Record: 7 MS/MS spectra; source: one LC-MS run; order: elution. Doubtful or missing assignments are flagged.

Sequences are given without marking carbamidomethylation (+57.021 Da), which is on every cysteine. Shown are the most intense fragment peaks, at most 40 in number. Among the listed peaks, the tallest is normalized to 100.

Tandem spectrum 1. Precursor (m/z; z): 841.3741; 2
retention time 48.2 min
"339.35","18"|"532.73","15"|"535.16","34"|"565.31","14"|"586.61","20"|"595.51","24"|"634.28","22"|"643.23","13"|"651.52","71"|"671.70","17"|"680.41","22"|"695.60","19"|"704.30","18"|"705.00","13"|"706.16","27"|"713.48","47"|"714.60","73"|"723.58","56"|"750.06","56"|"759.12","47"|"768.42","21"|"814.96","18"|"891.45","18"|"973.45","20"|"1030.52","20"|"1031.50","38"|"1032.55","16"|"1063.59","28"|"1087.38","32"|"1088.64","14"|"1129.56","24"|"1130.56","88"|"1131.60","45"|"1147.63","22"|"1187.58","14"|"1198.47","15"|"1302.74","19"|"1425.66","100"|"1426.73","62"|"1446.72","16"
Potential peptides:
1) QQPLQNHSDVGN(deam)GSAE (0.85)
Modified residues: deamidation on N12
Share of listed intensity explained: 54%
Marked peaks: y6 = 535.16; b5 = 595.51; y7 = 634.28; y14-H2O^2+ = 704.30; y14^2+ = 713.48; y10 = 973.45; b9-H2O = 1030.52; b9-NH3 = 1031.50; b9-NH3 isotope = 1032.55; y11 = 1087.38; b10-H2O = 1129.56; b10-NH3 = 1130.56; b10-NH3 isotope = 1131.60; b10 = 1147.63; b11-NH3 = 1187.58; y12-NH3 = 1198.47; b12-NH3 = 1302.74; y14 = 1425.66; y14 isotope = 1426.73; b14-NH3 = 1446.72

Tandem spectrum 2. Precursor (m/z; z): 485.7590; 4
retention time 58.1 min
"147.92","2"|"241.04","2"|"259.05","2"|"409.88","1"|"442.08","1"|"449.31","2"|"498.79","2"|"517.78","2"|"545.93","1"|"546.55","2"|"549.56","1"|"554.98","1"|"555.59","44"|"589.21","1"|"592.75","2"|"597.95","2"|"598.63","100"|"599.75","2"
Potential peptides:
1) RWIPSHAKRFVN(deam)GIEE (0.70)
Marked peaks: b13^3+ = 517.78; b14^3+ = 555.59; b15^3+ = 598.63

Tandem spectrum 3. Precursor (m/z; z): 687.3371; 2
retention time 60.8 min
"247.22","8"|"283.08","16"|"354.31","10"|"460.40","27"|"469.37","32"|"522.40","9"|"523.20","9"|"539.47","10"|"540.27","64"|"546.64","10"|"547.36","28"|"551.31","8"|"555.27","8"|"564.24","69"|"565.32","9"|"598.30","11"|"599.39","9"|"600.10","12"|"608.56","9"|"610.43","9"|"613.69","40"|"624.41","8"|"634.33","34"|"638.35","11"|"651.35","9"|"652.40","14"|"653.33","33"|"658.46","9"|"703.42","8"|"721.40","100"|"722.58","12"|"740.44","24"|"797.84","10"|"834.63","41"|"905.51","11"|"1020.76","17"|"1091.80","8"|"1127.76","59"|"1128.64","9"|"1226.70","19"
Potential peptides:
1) (+26)-AANADALSSSGRVE (0.90)
Modified residues: an acetaldehyde adduct on the N-terminus
Share of listed intensity explained: 78%
Marked peaks: y2 = 247.22; b3 = 283.08; b4 = 354.31; y4 = 460.40; b5 = 469.37; b6-H2O = 522.40; b6-NH3 = 523.20; b6 = 540.27; y11^2+ = 546.64; y5 = 547.36; b12^2+ = 564.24; y6 = 634.33; b7 = 653.33; y7-H2O = 703.42; y7 = 721.40; y7 isotope = 722.58; b8 = 740.44; y8 = 834.63; y9 = 905.51; y10 = 1020.76; y11 = 1091.80; b12 = 1127.76; b12 isotope = 1128.64; b13 = 1226.70

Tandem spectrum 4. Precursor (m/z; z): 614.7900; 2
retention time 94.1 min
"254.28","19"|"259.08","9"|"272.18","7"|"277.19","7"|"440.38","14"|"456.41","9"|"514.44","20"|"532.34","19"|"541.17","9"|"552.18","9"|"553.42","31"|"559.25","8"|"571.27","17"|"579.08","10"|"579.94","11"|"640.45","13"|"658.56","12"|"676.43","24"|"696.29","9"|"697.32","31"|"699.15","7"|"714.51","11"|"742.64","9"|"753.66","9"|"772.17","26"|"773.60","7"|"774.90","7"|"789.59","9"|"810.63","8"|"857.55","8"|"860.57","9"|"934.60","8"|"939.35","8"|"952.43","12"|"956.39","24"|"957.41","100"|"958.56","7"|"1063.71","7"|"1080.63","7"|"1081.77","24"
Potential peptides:
1) ASIPYGSLYQ(deam)E (0.98)
Modified residues: deamidation on Q10
Share of listed intensity explained: 63%
Marked peaks: b3-H2O = 254.28; b3 = 272.18; y2 = 277.19; y3 = 440.38; b5-H2O = 514.44; b5 = 532.34; y4 = 553.42; y5 = 640.45; b7-H2O = 658.56; b7 = 676.43; y6 = 697.32; b8 = 789.59; y7 = 860.57; b9-H2O = 934.60; b9 = 952.43; y8 = 957.41; y8 isotope = 958.56; b10-H2O = 1063.71; b10 = 1081.77

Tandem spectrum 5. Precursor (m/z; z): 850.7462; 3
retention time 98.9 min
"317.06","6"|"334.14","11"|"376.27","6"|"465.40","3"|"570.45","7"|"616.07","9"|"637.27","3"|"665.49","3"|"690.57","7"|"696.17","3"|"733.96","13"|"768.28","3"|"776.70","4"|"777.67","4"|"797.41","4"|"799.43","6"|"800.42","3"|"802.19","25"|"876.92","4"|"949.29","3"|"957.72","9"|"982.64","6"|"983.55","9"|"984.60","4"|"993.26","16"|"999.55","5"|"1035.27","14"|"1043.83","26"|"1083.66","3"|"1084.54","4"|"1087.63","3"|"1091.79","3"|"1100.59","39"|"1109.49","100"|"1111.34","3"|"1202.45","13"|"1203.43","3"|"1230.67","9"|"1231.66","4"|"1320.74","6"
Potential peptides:
1) TQVN(deam)QNITVTGYPGDKPVATMWE (0.35)
2) TQVNQN(deam)ITVTGYPGDKPVATMWE (0.30)
3) TQVNQ(deam)NITVTGYPGDKPVATMWE (0.10)
4) TQ(deam)VNQNITVTGYPGDKPVATMWE (0.10)
The doubt is over which residue is modified.
Marked peaks, assuming the first: y2 = 334.14; b11-H2O^2+ = 570.45; y11^2+ = 616.07; y5 = 637.27; b7 = 799.43; b7 isotope = 800.42; b18^2+ = 957.72; b19^2+ = 993.26; b9 = 999.55; b20-NH3^2+ = 1035.27; b20^2+ = 1043.83; b10-NH3 = 1083.66; b10 = 1100.59; b21^2+ = 1109.49; b22^2+ = 1202.45; y11 = 1230.67; y11 isotope = 1231.66; b12 = 1320.74

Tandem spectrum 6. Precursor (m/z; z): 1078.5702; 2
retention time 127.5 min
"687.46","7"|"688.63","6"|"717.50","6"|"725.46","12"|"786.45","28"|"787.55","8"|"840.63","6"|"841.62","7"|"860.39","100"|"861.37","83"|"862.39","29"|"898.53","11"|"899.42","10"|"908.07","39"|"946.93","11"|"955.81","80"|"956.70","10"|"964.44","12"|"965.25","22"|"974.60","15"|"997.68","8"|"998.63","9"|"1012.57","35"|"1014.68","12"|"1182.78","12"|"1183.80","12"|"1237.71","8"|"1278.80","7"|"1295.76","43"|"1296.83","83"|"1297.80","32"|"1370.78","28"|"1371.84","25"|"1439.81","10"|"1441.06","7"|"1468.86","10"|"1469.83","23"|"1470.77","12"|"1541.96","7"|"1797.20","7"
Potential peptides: unassigned

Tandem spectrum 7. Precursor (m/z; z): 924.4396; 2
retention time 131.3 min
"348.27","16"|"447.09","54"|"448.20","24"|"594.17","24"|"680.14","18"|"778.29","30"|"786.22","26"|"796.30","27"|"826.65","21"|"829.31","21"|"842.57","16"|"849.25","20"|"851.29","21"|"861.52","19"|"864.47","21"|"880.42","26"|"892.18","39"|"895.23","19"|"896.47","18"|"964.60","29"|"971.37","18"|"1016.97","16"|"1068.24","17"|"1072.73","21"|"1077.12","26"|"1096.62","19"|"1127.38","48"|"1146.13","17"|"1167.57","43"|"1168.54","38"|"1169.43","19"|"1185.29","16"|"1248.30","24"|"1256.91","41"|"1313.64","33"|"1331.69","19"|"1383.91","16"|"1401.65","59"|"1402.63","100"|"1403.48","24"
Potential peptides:
1) N(deam)GCLAFLKYVSFPAME (0.85)
Modified residues: deamidation on N1
Share of listed intensity explained: 34%
Marked peaks: y4 = 447.09; y5 = 594.17; y14-H2O^2+ = 829.31; b10 = 1167.57; b10 isotope = 1168.54; y11 = 1331.69; b12 = 1401.65; y12 = 1402.63; y12 isotope = 1403.48

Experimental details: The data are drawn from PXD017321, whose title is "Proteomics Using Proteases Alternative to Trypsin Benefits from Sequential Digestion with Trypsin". Material from Schizosaccharomyces pombe OY26 was analysed. Experimental condition: strain: oy26; material: whole cell lysate; extract: in-gel digest with GluC. The proteins were cleaved with Glu-C. Data were collected with CID fragmentation on LTQ Orbitrap Elite. Fragments were measured at unit resolution, so match them within 0.5 m/z.